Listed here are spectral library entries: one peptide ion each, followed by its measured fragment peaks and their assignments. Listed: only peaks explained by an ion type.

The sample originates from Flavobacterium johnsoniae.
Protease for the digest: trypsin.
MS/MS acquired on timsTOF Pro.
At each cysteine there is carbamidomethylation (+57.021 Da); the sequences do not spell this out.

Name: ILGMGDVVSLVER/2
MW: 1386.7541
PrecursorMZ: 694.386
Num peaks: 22
227.177 5 b2
284.196 17 b3
304.162 5 y2
444.264 6 a5
472.256 5 b5
516.316 4 y4
569.273 4 b6-H2O
587.284 4 b6
603.344 54 y5
668.349 3 b7-H2O
685.372 4 precursor-H2O 2+
702.413 76 y6
784.442 4 y7-NH3
801.482 33 y7
872.447 3 b9
916.508 25 y8
967.524 3 b10-H2O
973.531 100 y9
1104.576 32 y10
1161.597 85 y11
1274.686 38 y12
1387.761 31 precursor
ID confidence: 99%

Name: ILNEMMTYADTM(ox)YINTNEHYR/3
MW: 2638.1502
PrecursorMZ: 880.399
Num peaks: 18
488.214 9 int. LNEM
718.322 12 y5
816.361 6 b7-NH3
819.387 6 y6
822.354 7 y13 2+
933.405 24 y7
1046.509 9 y8
1742.774 22 y14-CH4SO
1806.779 38 y14
1890.808 15 y15-NH3
1907.821 70 y15
2020.847 11 y16-H2O
2038.867 97 y16
2169.897 45 y17
2298.945 30 y18
2395.955 9 y19-NH3
2412.990 100 y19
2526.091 17 y20
ID confidence: 99%